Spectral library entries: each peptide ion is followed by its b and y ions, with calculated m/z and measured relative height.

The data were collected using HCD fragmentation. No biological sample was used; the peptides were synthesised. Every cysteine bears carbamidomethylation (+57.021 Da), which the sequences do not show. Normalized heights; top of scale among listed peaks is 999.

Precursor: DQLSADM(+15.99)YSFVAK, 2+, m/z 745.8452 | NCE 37
147.113 84 y1
218.150 185 y2
244.093 999 b2
317.218 97 y3
357.177 70 b3
444.209 14 b4
464.287 94 y4
488.726 3 y8++
515.246 2 b5
551.319 107 y5
630.273 3 b6
714.382 52 y6
777.308 2 b7
861.417 23 y7
976.444 26 y8
1047.482 22 y9
1134.514 35 y10
1247.598 11 y11

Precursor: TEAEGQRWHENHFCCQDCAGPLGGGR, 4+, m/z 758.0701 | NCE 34
175.119 242 y1
231.098 427 b2
232.140 145 y2
278.664 320 y6++
302.135 103 b3
307.174 70 y7++
346.183 674 y4
459.267 327 y5
556.320 767 y6
613.342 999 y7
669.795 82 b11++
684.379 399 y8
729.290 124 b17+++
738.324 208 b12++
811.858 114 b13++
844.409 298 y9
891.874 109 b14++
959.436 180 y10
1093.432 172 b17++
1224.539 110 b10

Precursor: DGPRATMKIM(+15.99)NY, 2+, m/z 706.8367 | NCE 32
182.081 179 y1
296.124 475 y2
426.210 75 b4
429.219 86 b8++
443.159 201 y3
485.761 168 b9++
497.247 68 b5
556.244 40 y4
559.278 427 b10++
598.294 124 b6
616.300 183 b11++
649.323 999 y11++
684.339 199 y5
729.335 309 b7
815.379 35 y6
857.430 361 b8
970.514 246 b9
1117.549 129 b10

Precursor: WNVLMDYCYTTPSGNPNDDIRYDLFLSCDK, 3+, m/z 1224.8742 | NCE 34
147.113 60 y1
262.140 57 y2
301.130 999 b2
400.198 422 b3
422.170 179 y3
509.202 396 y4
513.282 69 b4
622.286 178 y5
769.355 99 y6
882.439 147 y7
935.936 146 y15++
1021.468 55 y17++
1064.984 60 y18++
1113.510 359 y19++
1164.034 87 y20++
1214.558 104 y21++
1296.090 41 y22++
1316.630 41 y10
1429.714 180 y11
1457.637 50 y24++
1544.741 61 y12
1870.864 68 y15

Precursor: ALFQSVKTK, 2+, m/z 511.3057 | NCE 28
147.113 66 y1
185.128 374 b2
248.160 112 y2
332.197 84 b3
345.711 39 y6++
376.255 105 y3
419.245 889 y7++
460.255 21 b4
475.324 82 y4
475.787 227 y8++
547.287 33 b5
562.356 536 y5
646.356 16 b6
690.414 473 y6
837.483 999 y7
875.499 46 b8
950.567 20 y8

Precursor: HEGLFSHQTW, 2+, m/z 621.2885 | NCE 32
205.097 352 y1
267.109 999 b2
306.145 360 y2
324.130 112 b3
404.690 352 b7++
434.203 59 y3
437.214 247 b4
468.720 937 b8++
488.238 43 y8++
519.244 555 b9++
571.262 135 y4
584.283 237 b5
658.294 102 y5
671.315 567 b6
805.363 90 y6
808.374 483 b7
918.447 43 y7
936.432 169 b8
975.468 246 y8
1037.480 32 b9
1104.511 123 y9

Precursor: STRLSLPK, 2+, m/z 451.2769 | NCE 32
147.113 107 y1
189.087 11 b2
244.166 604 y2
273.156 16 b5++
329.698 10 b6++
345.188 33 b3
357.250 17 y3
378.224 17 b7++
407.761 4 y7++
444.282 8 y4
458.272 17 b4
545.304 221 b5
557.366 13 y5
658.388 999 b6
713.467 7 y6
755.441 6 b7
814.515 2 y7

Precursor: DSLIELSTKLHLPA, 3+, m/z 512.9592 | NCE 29
187.108 999 y2
203.066 229 b2
300.192 94 y3
316.150 86 b3
429.234 24 b4
433.758 32 y8++
437.251 14 y4
490.300 121 y9++
550.335 9 y5
554.822 363 y10++
611.364 627 y11++
619.343 40 b11++
667.906 277 y12++
678.430 18 y6
711.422 32 y13++
866.509 76 y8
979.594 48 y9
1100.620 19 b10
1108.636 24 y10

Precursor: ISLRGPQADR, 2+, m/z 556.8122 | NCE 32
175.119 999 y1
201.123 121 b2
290.146 29 y2
361.183 48 y3
376.724 14 b7++
400.212 31 y7++
412.243 10 b8++
456.754 77 y8++
469.756 15 b9++
470.309 165 b4
489.242 8 y4
500.270 63 y9++
527.330 28 b5
586.294 99 y5
643.316 405 y6
752.441 72 b7
823.478 52 b8
912.501 9 y8
938.505 625 b9

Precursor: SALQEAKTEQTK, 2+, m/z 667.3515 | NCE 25
147.113 177 y1
159.076 124 b2
248.160 246 y2
272.160 240 b3
376.219 159 y3
400.219 200 b4
505.262 113 y4
529.262 233 b5
531.775 489 y9++
543.775 28 b10++
588.317 999 y10++
594.299 53 b11++
600.299 192 b6
606.309 355 y5
623.836 143 y11++
728.394 65 b7
734.404 302 y6
805.441 538 y7
829.441 62 b8
934.484 668 y8
958.484 163 b9
1062.543 348 y9
1086.543 166 b10
1175.627 75 y10
1187.590 119 b11

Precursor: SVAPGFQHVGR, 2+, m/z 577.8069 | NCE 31
175.119 11 y1
187.108 252 b2
232.140 41 y2
258.145 70 b3
331.209 37 y3
372.201 26 y6++
400.712 81 y7++
449.238 999 y8++
468.268 73 y4
484.757 319 y9++
559.287 2 b6
596.326 64 y5
743.395 49 y6
800.416 136 y7
897.469 478 y8
923.473 3 b9
968.506 130 y9